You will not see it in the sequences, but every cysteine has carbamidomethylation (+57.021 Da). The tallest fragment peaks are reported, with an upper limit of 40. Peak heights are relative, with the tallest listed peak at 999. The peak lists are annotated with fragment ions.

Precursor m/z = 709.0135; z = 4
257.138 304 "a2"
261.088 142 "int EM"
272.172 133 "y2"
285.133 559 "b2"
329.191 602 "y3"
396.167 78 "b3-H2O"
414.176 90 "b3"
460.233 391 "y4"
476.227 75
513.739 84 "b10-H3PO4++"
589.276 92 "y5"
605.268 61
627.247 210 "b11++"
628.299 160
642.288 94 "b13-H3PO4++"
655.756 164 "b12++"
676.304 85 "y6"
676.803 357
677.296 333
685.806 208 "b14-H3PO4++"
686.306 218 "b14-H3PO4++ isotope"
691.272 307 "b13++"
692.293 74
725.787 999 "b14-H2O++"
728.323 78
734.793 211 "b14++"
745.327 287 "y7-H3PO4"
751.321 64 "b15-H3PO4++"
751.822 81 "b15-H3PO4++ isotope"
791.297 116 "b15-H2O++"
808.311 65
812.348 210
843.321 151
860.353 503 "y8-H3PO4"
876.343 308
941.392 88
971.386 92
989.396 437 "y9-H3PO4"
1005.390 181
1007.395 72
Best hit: HFES(ph)TGRASAEGASMM(ox)EDS(ph)SEMGPR (medium); else HFES(ph)TGRASAEGASM(ox)MEDS(ph)SEMGPR (very low)
Precursor neutral mass: 2832.025 Da

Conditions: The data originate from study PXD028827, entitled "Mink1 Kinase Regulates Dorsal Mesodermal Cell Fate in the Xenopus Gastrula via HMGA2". Source organism: Xenopus tropicalis. Sample conditions: material: whole embryo lysate, soluble fraction; genotype: mink1 crispant; treatment: Cas9 with mink1 sgRNA injection; time: stage 12. Spectra were acquired on LTQ Orbitrap Elite.